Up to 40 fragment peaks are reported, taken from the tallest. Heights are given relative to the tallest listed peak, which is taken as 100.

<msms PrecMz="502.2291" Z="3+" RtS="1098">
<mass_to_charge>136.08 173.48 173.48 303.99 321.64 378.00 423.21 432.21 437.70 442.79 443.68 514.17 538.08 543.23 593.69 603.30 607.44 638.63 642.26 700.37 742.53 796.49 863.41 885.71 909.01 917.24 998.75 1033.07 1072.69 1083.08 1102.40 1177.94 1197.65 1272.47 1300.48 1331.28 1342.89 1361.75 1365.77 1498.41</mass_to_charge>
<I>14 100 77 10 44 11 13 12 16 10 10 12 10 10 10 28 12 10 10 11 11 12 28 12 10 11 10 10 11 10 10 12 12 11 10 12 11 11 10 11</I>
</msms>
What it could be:
1) KHM[Oxidation]NDPYTPEEK [possible, 60%]
Measured neutral mass: 1503.665 Da
Explained peaks:
136.08	imm(Y)
321.64	b5++
423.21	y7-H2O++
432.21	y7++
514.17	internal HM[Oxidation]ND
603.30	y5
642.26	b5
863.41	y7

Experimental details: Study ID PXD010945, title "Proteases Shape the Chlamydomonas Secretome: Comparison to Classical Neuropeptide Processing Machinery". In terms of species, the sample is from Chlamydomonas reinhardtii. Protein digestion was performed with trypsin. Instrument: Orbitrap Fusion; fragmentation: HCD.